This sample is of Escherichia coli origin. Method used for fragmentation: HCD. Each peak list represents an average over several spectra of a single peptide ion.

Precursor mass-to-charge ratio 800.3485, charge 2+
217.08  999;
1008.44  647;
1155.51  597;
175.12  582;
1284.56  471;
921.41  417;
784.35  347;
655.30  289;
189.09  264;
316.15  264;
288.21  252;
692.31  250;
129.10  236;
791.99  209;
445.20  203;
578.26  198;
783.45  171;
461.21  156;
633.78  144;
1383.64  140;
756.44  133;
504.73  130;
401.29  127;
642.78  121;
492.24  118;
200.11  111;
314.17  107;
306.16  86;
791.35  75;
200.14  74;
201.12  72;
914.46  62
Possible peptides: {"SEVEFSHEYWMR": "99%"}
Explained intensity: 81%
Bond coverage: 10 of 11
Protein: tRNA-specific adenosine deaminase (tadA, P68398)
Position in protein: 2-13
Order not fixed by the main ion series: S1-E2
Ion assignments:
- b2, 217.08
- y7, 1008.44
- y8, 1155.51
- y1, 175.12
- y9, 1284.56
- y6, 921.41
- y5, 784.35
- y4, 655.30
- a2, 189.09
- b3, 316.15
- y10^2+, 692.31
- b4, 445.20
- y8^2+, 578.26
- y6^2+, 461.21
- y9-H2O^2+, 633.78
- y10, 1383.64
- y7^2+, 504.73
- y9^2+, 642.78
- y3, 492.24
- y2, 306.16
- precursor-H2O^2+, 791.35